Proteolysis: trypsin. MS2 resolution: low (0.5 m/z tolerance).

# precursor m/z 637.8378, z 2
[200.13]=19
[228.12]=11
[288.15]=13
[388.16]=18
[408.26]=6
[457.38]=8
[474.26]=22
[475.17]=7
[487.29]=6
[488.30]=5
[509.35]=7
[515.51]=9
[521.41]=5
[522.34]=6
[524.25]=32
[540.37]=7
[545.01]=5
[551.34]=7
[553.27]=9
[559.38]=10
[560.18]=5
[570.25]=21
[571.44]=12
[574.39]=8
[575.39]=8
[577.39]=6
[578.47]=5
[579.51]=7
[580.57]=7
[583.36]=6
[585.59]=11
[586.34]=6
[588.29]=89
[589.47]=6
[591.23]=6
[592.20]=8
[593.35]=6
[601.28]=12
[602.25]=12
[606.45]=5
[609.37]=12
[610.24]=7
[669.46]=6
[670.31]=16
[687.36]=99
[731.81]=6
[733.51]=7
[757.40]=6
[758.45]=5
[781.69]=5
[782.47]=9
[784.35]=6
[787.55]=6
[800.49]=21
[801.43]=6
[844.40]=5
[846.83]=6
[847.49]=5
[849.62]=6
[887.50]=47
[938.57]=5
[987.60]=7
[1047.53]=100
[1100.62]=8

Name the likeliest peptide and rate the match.
NIC[Carbamidomethyl]SLVNWLR (prob. 0.99)

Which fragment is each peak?
* 1047.53 = y8
* 687.36 = y5
* 588.29 = y4 or b5
* 887.50 = y7
* 524.25 = y8^2+
* 474.26 = y3
* 570.25 = b5-H2O or y4-H2O
* 800.49 = y6
* 200.13 = a2
* 388.16 = b3
* 670.31 = b6-NH3 or y5-NH3
* 288.15 = y2
* 228.12 = b2
* 782.47 = y6-H2O
* 515.51 = y8-H2O^2+
* 1100.62 = b9
* 475.17 = b4
* 987.60 = b8
* 784.35 = b7-NH3
* 801.43 = b7

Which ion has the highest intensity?
m/z 1047.53 is assigned as y8, that is, the last 8 residues (CSLVNWLR), charge 1+.

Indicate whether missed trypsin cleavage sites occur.
No missed sites.